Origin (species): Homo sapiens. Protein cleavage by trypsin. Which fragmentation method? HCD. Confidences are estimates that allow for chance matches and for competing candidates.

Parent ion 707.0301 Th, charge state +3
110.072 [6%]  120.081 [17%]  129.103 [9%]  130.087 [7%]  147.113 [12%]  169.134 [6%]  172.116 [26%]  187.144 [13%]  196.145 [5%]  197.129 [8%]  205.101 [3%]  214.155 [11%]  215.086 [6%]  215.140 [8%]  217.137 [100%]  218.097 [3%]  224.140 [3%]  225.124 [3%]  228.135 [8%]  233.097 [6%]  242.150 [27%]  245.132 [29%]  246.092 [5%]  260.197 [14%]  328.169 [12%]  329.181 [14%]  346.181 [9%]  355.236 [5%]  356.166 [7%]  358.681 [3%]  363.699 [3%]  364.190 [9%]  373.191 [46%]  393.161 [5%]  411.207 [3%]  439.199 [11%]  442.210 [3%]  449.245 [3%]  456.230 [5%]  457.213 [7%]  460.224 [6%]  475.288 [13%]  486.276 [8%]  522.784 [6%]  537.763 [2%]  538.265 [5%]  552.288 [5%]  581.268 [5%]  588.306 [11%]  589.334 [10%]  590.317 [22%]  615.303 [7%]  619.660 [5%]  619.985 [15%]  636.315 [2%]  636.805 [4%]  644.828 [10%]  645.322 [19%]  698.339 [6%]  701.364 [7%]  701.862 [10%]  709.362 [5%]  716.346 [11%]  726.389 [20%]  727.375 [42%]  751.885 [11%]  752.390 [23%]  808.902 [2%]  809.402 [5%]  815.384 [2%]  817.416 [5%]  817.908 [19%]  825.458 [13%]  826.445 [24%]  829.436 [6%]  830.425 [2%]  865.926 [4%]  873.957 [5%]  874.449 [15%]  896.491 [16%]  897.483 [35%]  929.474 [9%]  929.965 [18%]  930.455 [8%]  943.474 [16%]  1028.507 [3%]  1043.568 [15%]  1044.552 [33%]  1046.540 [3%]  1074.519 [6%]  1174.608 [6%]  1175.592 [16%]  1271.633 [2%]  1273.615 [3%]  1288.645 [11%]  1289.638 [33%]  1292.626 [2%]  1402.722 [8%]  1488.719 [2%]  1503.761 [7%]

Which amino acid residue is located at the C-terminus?
Lysine, written K.

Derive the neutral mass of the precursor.
Subtract 1.00728 from the m/z and multiply the result by 3: 2118.068 Da.

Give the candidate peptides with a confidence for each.
#1 MLQLMTINMFAVHNSQLK	90%

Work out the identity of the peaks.
immonium H: 110.07
immonium F: 120.08
y1-H2O: 129.10
y1-NH3: 130.09
y1: 147.11
a2: 217.14
b2: 245.13
y2: 260.20
internal LMT-H2O: 328.17
internal TIN: 329.18
internal LMT: 346.18
internal LQL: 355.24
b3-NH3: 356.17
y6²⁺: 363.70
b3: 373.19
internal NMF: 393.16
internal MTIN: 460.22
y4: 475.29
b4: 486.28
y5: 589.33
y11-NH3²⁺: 636.32
y11²⁺: 644.83
y12²⁺: 701.36
y12²⁺ 13C: 701.86
y6-NH3: 709.36
y6: 726.39
y13²⁺: 751.89
y14-NH3²⁺: 808.90
y14²⁺: 817.42
y7: 825.46
y15²⁺: 873.96
y8: 896.49
y16-NH3²⁺: 929.47
b16²⁺: 930.46
y9: 1043.57
y10: 1174.61
y11-NH3: 1271.63
y11: 1288.65

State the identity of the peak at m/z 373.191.
For m/z 373.191, the assignment is b3: the first 3 residues (MLQ), charge 1+.